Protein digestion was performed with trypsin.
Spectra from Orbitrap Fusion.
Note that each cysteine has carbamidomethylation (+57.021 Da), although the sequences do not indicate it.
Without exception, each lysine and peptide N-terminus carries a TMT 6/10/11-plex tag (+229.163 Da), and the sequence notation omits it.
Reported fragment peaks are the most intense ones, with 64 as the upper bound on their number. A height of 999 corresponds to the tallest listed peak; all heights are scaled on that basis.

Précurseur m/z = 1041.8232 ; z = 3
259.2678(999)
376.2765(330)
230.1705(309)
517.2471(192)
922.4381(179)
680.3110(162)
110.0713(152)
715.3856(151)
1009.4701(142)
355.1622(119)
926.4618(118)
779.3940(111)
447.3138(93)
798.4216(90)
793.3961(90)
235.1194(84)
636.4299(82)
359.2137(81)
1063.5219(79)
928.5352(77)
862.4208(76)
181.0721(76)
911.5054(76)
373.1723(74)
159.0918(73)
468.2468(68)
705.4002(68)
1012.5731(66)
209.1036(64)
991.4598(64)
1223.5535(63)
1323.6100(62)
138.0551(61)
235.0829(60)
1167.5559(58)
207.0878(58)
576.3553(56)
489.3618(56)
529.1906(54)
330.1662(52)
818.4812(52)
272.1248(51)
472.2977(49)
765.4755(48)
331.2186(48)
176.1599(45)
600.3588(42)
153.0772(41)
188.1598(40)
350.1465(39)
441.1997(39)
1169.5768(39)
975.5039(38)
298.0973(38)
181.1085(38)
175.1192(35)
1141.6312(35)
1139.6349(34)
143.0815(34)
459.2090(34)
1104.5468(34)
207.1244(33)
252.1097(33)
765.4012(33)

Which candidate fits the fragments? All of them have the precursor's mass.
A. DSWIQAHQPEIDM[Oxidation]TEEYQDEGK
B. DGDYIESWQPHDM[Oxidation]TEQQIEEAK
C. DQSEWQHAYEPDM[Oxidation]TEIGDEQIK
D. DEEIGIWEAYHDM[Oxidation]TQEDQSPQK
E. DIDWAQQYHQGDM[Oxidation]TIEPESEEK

B, sequence DGDYIESWQPHDM[Oxidation]TEQQIEEAK.

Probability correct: 99%
Fragment assignments: y1+ = 376.2765; y2+ = 447.3138; y3+ = 576.3553; y4+ = 705.4002; y5+ = 818.4812; b3+ = 517.2471; b4+ = 680.3110; b5+ = 793.3961; b6+ = 922.4381; b7+ = 1009.4701; b9+ = 1323.6100; y6-H2O+ = 928.5352; b7-H2O+ = 991.4598; a5+ = 765.4012; internal IES = 330.1662; internal PHD = 350.1465; imm H = 110.0713; imm W = 159.0918; tag ion = 230.1705
Probably co-isolated: EIQDM[Oxidation]IEEDGQAEAVCHFCNEK, 3+, precursor 1042.81. Ions: b2+ = 472.2977; b3+ = 600.3588; b4+ = 715.3856; y4+ = 779.3940; b5+ = 862.4208; y5+ = 926.4618; b6+ = 975.5039; y6+ = 1063.5219; b7+ = 1104.5468; y7+ = 1223.5535